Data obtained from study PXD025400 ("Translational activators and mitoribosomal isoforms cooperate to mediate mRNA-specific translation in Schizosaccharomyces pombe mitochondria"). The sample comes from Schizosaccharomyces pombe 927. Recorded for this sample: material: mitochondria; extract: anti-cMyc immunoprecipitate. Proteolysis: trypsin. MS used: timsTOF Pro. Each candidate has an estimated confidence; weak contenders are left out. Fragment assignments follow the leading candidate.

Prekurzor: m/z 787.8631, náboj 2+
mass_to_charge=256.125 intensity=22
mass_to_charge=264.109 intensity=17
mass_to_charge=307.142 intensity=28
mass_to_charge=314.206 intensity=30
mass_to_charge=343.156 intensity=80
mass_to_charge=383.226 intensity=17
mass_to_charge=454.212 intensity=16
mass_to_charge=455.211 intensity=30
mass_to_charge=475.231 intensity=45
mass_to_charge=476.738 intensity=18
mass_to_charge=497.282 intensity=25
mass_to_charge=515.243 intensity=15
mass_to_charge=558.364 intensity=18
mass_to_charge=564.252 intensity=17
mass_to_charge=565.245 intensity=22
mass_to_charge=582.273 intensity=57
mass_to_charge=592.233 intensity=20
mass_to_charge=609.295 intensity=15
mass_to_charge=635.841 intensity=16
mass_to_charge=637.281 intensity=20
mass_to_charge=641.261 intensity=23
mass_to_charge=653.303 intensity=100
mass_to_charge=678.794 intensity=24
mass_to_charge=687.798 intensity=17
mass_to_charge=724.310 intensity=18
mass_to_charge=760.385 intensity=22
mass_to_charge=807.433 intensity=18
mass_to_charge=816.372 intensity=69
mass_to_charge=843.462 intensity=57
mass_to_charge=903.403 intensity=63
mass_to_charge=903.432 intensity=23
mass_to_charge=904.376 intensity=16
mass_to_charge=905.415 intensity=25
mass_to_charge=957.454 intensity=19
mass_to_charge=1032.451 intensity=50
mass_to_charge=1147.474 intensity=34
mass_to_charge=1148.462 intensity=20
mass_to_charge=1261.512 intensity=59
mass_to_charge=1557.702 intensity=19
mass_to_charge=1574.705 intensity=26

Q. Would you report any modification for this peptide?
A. Reportable modification: yes; carbamidomethylation on C12.

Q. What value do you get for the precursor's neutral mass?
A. From (m/z − 1.00728) × 2 we get 1573.712 Da.

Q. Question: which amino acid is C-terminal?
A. K, that is, lysine.

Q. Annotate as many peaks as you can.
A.
307.142 y(2) +C(cam)K
454.212 y(3) +F
582.273 y(4) +Q
653.303 y(5) +A
816.372 y(6) +Y
903.403 y(7) +S
1032.451 y(8) +E
1147.474 y(9) +D
1261.512 y(10) +N
687.798 y(11) 2+ +L
314.206 b(3) +SLL
565.245 y(4)-NH3
678.794 y(11)-H2O 2+
1574.705 parent

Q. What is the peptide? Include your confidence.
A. SLLNDESYAQFC(cam)K (near certain)

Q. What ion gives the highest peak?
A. Identity of m/z 653.303: y(5) - the last 5 residues (AQFCK), charge 1+.